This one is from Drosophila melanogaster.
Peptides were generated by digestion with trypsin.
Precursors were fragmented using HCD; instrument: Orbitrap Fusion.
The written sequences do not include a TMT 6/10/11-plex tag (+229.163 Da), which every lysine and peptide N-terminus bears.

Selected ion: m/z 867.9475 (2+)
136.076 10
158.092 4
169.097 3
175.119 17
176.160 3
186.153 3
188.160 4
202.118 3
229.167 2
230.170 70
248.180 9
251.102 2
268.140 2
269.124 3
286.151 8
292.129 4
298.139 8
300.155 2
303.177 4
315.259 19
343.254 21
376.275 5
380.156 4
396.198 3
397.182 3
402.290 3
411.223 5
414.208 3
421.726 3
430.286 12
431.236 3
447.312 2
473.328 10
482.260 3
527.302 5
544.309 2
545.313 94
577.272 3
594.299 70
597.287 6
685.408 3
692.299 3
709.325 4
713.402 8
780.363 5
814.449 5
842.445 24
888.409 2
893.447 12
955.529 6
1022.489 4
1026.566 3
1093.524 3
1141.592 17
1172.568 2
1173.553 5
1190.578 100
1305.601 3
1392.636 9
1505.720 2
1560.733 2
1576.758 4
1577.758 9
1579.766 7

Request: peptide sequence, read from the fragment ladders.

The precursor's neutral mass is 1733.880 Da, given m/z 867.9475 and charge 2+.

The y ions, taken from the C-terminus, build up from water plus a proton (19.018):
y1 175.119: +156.101 = R
y2 303.177: +128.058 = Q
y3 431.236: +128.059 = Q
y4 594.299: +163.063 = Y
y5 709.325: +115.026 = D
y6 780.363: +71.038 = A
y7 893.447: +113.084 = L/I
y8 1022.489: +129.042 = E
y9 1093.524: +71.035 = A
y10 1190.578: +97.054 = P
y11 1305.601: +115.023 = D
y12 1392.636: +87.035 = S
From: last y ion; to: whole peptide (MH+); difference: 342.25 = L/I with the terminal +229.16

b-ion series, N-terminus onward, starting at 1.007 (a proton):
b1 343.254: +342.247 = L/I with the terminal +229.16
b2 430.286: +87.032 = S
b3 545.313: +115.027 = D
b5 713.402: +168.089 = a gap, perhaps A + P
b6 842.445: +129.043 = E
b7 955.529: +113.084 = L/I
b8 1026.566: +71.037 = A
b9 1141.592: +115.026 = D

ISDPAELADYQQR, calculated mass 1733.879 Da, is the peptide that was matched. Telling L from I takes more than these masses.

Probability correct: 0.99
Peak assignments: immonium Y 136.08, y1-NH3 158.09, int. PA 169.10, y1 175.12, tag ion 230.17, y2-NH3 286.15, int. YQ 292.13, int. PAE 298.14, int. LAD 300.16, y2 303.18, a1 315.26, b1 343.25, a2 402.29, int. PAEL 411.22, y3-NH3 414.21, b2 430.29, y3 431.24, int. PAELA 482.26, b3-H2O 527.30, b3 545.31, y4-NH3 577.27, y4 594.30, int. PAELAD 597.29, a5 685.41, y5-NH3 692.30, y5 709.33, b5 713.40, y6 780.36, a6 814.45, b6 842.45, y7 893.45, b7 955.53, y8 1022.49, b8 1026.57, y9 1093.52, b9 1141.59, y10-H2O 1172.57, y10-NH3 1173.55, y10 1190.58, y11 1305.60, y12 1392.64